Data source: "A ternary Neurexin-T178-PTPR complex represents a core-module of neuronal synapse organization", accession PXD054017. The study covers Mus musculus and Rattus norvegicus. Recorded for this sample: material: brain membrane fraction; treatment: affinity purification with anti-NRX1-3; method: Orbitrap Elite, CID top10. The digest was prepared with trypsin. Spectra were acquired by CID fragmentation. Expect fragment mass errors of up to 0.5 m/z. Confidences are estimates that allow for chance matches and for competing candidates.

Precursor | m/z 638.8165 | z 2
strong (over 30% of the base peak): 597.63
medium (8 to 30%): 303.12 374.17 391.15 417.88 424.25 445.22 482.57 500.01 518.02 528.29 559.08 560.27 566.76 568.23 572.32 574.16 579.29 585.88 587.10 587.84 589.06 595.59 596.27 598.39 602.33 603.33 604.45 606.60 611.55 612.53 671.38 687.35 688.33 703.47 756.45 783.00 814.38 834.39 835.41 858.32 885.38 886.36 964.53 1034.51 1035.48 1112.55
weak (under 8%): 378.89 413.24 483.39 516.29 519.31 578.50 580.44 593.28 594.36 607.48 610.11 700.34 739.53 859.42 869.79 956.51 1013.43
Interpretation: QLAEM(+15.99)QN(+0.98)AAGVK (probable); or QLAEM(+15.99)Q(+0.98)NAAGVK (outside chance)
Too few site-determining ions to place the modification firmly.
Molecular formula: C52H89N15O20S | Theoretical neutral mass: 1275.6129 Da | Share of listed intensity explained: 27% | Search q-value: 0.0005 | Measured neutral mass: 1275.618 Da | Residues whose order the peaks leave open: Q1-L2, G10-K12
Interpreted peaks (top candidate):
303.12 y3
374.17 y4
445.22 y5
560.27 y6
688.33 y7
835.41 y8
964.53 y9
1035.48 y10
424.25 b4-H2O
700.34 b6-NH3
814.38 b7-H2O
885.38 b8-H2O
886.36 b8-NH3
956.51 b9-H2O
1013.43 b10-H2O
1112.55 b11-H2O